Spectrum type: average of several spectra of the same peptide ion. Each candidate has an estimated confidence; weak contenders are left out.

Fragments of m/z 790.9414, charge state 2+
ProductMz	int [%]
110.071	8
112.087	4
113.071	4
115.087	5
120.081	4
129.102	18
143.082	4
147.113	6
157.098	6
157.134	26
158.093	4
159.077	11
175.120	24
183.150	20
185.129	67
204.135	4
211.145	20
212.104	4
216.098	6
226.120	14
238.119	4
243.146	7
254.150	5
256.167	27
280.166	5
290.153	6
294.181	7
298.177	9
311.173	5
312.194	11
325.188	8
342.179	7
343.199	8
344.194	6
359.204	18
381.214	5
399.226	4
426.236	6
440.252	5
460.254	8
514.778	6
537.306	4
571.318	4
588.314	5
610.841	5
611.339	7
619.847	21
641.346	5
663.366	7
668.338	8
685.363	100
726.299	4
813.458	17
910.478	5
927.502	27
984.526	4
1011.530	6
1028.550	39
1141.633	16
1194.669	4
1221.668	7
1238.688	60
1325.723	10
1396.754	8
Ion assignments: {"175.120": "y1", "359.204": "y3", "460.254": "y4", "588.314": "y5", "685.363": "y6", "813.458": "y7", "927.502": "y8", "1028.550": "y9", "514.778": "y9++", "1141.633": "y10", "571.318": "y10++", "1238.688": "y11", "619.847": "y11++", "1325.723": "y12", "663.366": "y12++", "1396.754": "y13", "185.129": "b2", "256.167": "b3", "343.199": "b4", "440.252": "b5", "158.093": "y1-NH3", "342.179": "y3-NH3", "668.338": "y6-NH3", "910.478": "y8-NH3", "1011.530": "y9-NH3", "1221.668": "y11-NH3", "610.841": "y11-H2O++", "611.339": "y11-NH3++", "325.188": "b4-H2O", "157.134": "a2", "115.087": "internal AA-CO", "143.082": "internal AA", "159.077": "internal AS", "183.150": "internal PL-CO", "211.145": "internal PL", "216.098": "internal TN", "226.120": "internal PQ", "243.146": "internal NK", "280.166": "internal SPL-H2O", "294.181": "internal PLT-H2O", "298.177": "internal SPL", "312.194": "internal PLT", "344.194": "internal TNK", "399.226": "internal SPLT", "426.236": "internal PLTN", "112.087": "Imm-R-NH3"}
Suggested sequence: LAASPLTNKPQTPSR, 0.99
Chemical formula: C68H117N21O22
Intensity explained: 87%
Residues whose order the peaks leave open: L1-A2, P13-S14

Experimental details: In terms of species, the sample is from Escherichia coli. Fragmentation used: HCD.